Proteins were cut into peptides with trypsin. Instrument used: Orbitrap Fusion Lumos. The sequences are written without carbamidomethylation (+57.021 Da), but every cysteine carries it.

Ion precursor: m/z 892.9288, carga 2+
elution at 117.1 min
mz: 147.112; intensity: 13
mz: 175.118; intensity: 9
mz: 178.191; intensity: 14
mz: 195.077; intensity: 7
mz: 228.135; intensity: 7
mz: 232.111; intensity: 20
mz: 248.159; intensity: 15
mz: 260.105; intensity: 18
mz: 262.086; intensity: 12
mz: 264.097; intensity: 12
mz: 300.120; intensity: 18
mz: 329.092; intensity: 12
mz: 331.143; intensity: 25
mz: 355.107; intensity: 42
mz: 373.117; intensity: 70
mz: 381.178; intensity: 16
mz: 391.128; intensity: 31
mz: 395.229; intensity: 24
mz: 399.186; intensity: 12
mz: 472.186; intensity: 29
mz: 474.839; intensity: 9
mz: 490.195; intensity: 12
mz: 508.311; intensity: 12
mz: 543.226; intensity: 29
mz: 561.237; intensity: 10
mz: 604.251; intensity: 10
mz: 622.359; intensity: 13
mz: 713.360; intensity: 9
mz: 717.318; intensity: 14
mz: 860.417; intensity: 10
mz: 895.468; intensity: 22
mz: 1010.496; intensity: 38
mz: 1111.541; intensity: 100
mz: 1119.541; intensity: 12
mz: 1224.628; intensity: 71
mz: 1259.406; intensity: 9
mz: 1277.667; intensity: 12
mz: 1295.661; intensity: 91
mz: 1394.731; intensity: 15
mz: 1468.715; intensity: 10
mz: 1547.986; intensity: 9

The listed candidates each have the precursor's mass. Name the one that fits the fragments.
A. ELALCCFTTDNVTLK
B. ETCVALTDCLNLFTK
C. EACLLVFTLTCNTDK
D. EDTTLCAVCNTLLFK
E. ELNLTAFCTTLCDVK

ETCVALTDCLNLFTK, candidate B.

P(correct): 99%
Annotation:
y9: 1111.541
y11: 1295.661
y10: 1224.628
b3-H2O: 373.117
y8: 1010.496
b3: 391.128
b5-H2O: 543.226
b4-H2O: 472.186
CVA internal: 331.143
y3: 395.229
y7: 895.468
CV-CO internal: 232.111
CV internal: 260.105
y12: 1394.731
y2: 248.159
y1: 147.112
y5: 622.359
y4: 508.311
b4: 490.195
TC internal: 262.086
y11-H2O: 1277.667
b5: 561.237
LN internal: 228.135